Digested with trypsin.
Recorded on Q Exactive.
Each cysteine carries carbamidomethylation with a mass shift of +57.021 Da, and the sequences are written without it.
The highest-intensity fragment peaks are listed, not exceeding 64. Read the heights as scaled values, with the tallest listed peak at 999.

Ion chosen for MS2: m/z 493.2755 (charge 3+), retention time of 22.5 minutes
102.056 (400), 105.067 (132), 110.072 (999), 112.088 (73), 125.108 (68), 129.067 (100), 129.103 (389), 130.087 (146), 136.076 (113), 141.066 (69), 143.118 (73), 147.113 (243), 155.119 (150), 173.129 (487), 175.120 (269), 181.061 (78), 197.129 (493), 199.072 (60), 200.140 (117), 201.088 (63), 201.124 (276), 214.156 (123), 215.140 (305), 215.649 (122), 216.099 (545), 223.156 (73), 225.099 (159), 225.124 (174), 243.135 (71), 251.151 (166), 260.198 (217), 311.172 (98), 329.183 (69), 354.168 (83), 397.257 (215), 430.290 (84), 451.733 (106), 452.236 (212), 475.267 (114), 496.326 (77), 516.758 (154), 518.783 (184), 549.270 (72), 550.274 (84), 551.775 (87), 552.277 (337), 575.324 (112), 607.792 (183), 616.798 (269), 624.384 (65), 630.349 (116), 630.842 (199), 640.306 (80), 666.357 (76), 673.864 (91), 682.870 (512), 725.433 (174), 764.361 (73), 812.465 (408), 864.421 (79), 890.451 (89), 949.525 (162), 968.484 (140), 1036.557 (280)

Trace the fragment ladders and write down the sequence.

The neutral mass calculated from the precursor m/z 493.2755 and charge 3+ is 1476.805 Da.

Take water plus a proton (19.018) as the start and read the y series from the C-terminus:
y1 147.113: +128.095 = K
y2 260.198: +113.085 = L/I
y3 397.257: +137.059 = H
y4 496.326: +99.069 = V
y5 624.384: +128.058 = Q
y6 725.433: +101.049 = T
y7 812.465: +87.032 = S
y8 949.525: +137.060 = H
y9 1036.557: +87.032 = S
Remaining mass between the last y ion and MH+: 441.25 = residues left unassigned

b ladder, read from the N-terminal end, beginning with a proton (1.007):
b2 201.124: +200.117 = maybe L/I + S, or T + V; order not shown
b3 329.183: +128.059 = Q
b? 666.357: +337.174 = residues left unassigned

From b 329.183, y 1036.557 and the neutral mass: 113.08 = L/I

The steps fix [gap 200.117]QLSHSTQVHLK, where a mass stands for residues that they leave open. Leu and Ile weigh the same, so both are written L.

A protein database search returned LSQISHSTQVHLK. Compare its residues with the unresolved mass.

Gap 200.117 -> LS (200.116)
Total: 1476.805 Da calculated, 1476.805 Da from the precursor.

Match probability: 0.99
Annotation:
  110.072 imm. H
  129.103 y(1)-H2O
  130.087 y(1)-NH3
  147.113 y(1)
  173.129 a(2)
  201.124 b(2)
  216.099 internal SQ
  223.156 internal HL-CO
  225.099 internal SH
  251.151 internal HL
  260.198 y(2)
  311.172 b(3)-H2O
  329.183 b(3)
  397.257 y(3)
  475.267 y(8)^2+
  496.326 y(4)
  518.783 y(9)^2+
  575.324 y(10)^2+
  624.384 y(5)
  630.349 y(11)-H2O^2+
  630.842 y(11)-NH3^2+
  666.357 b(6)
  673.864 y(12)-H2O^2+
  682.870 y(12)^2+
  725.433 y(6)
  812.465 y(7)
  949.525 y(8)
  1036.557 y(9)